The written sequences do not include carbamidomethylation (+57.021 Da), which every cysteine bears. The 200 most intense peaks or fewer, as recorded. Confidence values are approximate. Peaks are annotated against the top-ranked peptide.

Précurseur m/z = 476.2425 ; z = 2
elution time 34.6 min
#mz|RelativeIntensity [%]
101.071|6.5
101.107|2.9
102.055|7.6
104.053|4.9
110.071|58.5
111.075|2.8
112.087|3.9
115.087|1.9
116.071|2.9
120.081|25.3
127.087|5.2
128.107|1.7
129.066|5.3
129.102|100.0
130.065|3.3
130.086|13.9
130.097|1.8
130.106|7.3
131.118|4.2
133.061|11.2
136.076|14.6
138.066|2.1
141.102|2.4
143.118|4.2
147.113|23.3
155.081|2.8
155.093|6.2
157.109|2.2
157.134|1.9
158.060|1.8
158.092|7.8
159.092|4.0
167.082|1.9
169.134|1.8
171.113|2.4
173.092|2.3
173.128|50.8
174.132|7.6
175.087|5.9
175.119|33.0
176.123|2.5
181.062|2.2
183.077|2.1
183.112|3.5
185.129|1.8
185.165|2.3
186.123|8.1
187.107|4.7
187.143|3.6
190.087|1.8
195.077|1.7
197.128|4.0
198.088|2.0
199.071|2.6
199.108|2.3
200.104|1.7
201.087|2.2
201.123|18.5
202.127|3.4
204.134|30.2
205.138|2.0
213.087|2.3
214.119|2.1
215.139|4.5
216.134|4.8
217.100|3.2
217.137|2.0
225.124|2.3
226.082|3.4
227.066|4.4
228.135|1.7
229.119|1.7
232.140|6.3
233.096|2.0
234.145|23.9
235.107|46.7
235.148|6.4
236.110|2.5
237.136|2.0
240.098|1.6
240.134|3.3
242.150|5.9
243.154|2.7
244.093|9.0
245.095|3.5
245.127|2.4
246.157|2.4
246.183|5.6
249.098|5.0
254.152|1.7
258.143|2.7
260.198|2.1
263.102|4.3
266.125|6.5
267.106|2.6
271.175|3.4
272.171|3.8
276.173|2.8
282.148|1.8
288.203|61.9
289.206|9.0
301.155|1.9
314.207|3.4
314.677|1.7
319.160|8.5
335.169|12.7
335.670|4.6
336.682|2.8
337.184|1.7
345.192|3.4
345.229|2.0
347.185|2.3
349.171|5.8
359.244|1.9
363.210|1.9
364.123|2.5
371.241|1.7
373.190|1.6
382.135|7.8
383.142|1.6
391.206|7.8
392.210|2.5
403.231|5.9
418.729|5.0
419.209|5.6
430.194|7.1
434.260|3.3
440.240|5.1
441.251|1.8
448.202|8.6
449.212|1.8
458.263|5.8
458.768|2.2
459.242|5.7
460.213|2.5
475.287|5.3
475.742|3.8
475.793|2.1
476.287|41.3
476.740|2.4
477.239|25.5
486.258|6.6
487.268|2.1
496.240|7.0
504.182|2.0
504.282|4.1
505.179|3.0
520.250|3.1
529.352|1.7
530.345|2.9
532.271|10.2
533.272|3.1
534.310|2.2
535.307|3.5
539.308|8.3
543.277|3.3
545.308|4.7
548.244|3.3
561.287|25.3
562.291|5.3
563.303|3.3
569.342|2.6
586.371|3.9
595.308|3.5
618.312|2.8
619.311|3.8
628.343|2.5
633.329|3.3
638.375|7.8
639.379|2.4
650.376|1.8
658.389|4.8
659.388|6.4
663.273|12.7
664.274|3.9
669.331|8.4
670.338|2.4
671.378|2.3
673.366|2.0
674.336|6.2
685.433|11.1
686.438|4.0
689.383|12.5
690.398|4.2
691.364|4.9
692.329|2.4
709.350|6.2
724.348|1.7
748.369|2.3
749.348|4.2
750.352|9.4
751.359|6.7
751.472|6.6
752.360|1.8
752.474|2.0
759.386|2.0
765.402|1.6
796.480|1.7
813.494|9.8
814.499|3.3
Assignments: y1+ +K (147.113); y2+ +G (204.134); y3+ +D (319.160); y4+ +E (448.202); y5+ +I (561.287); y6+ +K (689.383); y6++ (345.192); y7++ +F (418.729); b2+ +DF (263.102); b4+ +KI (504.282); b5+ +E (633.329); y1-H2O+ (129.102); y1-NH3+ (130.086); y2-H2O+ (186.123); y2-NH3+ (187.107); y4-H2O+ (430.194); y5-H2O+ (543.277); y6-H2O+ (671.378); y6-NH3++ (336.682); b3-H2O+ (373.190); a2+ (235.107); a4+ (476.287); int. KIED (486.258); imm(K) (101.107); imm(E) (102.055); imm(F) (120.081); y2+ iso1 (205.138); a2+ iso1 (236.110); y6-NH3++ iso1 (337.184); y5+ iso1 (562.291)
ID: DFKIEDGK (0.99)
Mods: none | Theoretical neutral mass: 950.4709 Da | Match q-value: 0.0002 | From protein: Cyclin-G-associated kinase (GAK, O14976) | Order not fixed by the main ion series: none

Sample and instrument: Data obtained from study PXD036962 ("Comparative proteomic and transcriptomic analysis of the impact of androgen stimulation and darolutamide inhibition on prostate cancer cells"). Biological source: Homo sapiens. Experimental condition: strain: VCaP; material: prostate cancer cell line. Enzyme used for proteolysis: trypsin. The fragmentation method was HCD, and the measurements were made on Q Exactive Plus.